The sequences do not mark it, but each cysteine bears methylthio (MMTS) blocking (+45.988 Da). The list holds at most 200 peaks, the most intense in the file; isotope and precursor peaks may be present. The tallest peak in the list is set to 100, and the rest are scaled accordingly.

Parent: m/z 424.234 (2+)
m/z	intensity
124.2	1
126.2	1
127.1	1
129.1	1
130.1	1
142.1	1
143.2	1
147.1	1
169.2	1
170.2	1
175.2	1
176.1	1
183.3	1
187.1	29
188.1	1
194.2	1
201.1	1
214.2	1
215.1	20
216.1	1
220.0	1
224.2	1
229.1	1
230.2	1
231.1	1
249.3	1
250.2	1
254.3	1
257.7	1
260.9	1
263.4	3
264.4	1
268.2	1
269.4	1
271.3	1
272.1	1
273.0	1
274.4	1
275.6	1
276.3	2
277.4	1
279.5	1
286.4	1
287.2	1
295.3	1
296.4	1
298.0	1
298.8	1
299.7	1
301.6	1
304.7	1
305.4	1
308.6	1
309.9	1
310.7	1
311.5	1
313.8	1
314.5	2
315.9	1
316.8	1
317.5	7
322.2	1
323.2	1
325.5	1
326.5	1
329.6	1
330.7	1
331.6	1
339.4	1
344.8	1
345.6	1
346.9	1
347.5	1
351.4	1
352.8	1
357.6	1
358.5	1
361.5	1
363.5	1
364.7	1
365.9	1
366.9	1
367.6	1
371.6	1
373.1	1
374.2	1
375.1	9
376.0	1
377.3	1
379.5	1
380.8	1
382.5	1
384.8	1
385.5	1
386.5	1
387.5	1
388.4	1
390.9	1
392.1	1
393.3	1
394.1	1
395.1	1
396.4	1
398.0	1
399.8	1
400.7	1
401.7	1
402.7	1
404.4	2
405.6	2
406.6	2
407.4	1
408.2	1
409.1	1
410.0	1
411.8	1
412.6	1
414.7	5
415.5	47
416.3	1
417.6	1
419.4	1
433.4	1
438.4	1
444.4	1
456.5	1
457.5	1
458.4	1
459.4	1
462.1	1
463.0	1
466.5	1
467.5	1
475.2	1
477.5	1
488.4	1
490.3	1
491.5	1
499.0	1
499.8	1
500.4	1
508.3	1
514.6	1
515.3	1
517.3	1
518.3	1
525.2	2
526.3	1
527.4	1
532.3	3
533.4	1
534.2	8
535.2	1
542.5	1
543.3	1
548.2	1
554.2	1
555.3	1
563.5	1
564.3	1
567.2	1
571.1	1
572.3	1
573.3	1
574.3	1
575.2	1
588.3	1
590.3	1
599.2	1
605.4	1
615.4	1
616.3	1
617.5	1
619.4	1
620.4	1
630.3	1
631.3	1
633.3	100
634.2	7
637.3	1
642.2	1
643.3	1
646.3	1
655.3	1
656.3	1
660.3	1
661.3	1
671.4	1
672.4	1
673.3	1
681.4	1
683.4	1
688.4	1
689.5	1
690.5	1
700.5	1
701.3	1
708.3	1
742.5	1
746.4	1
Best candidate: TITQQTR
Probability: 98%
Other candidates: n/a
Elemental formula: C34H62N12O13
Intensity explained: 69%
Cleavages seen: 2 of 6
Precursor neutral mass: 846.453 Da
Order not shown by the fragments: T1-I2, Q4-R7
Matched peaks:
a2	187.1
b2	215.1
prec-18^2	415.5
y4	532.3
y4+i	533.4
y5	633.3
y5+i	634.2

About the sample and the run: Organism(s): Bemisia tabaci. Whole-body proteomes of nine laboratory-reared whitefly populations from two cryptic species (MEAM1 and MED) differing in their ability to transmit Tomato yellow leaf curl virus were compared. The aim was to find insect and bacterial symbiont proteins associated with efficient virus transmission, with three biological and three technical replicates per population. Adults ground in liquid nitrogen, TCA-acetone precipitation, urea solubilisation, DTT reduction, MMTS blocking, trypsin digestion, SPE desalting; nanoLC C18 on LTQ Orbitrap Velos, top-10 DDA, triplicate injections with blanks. Sample conditions: material: whole adult insects; medium: cotton seedlings. Digestion was done with trypsin. MS/MS acquired on LTQ Orbitrap Velos. Fragments were measured at unit resolution, so match them within 0.5 m/z.